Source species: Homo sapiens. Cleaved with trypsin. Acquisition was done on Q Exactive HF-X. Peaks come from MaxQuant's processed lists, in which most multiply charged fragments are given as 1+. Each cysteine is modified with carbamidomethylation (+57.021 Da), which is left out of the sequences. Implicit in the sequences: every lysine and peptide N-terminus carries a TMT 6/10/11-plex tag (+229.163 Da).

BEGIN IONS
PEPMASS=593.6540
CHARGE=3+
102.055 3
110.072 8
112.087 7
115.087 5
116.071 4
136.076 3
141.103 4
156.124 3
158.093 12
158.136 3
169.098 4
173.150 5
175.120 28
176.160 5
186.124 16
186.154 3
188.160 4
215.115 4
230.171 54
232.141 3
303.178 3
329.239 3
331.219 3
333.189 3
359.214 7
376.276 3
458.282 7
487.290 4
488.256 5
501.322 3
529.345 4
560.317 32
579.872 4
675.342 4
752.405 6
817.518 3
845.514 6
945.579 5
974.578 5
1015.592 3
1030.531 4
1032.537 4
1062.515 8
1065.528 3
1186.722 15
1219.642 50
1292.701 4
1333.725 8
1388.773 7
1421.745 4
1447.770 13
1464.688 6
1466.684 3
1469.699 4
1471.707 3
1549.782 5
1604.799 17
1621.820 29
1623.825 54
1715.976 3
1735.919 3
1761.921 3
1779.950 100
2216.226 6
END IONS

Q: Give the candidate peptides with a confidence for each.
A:
1. EEKQMDLNTGR	confident

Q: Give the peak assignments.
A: y1 +R = 175.120, y2 +G = 232.141, y3 +T = 333.189, y5 +LN = 560.317, y6 +D = 675.342, b1 +E = 359.214, b2 +E = 488.256, b3 +K = 845.514, b4^2 +Q = 487.290, b6 +MD = 1219.642, y1-17 = 158.093, y2-17 = 215.115, a1 = 331.219, a3 = 817.518, E immonium = 102.055, R-17 immonium = 112.087, whole tag = 230.171

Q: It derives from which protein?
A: Ribosome biogenesis protein BMS1 homolog (BMS1, Q14692), residues 416 to 426.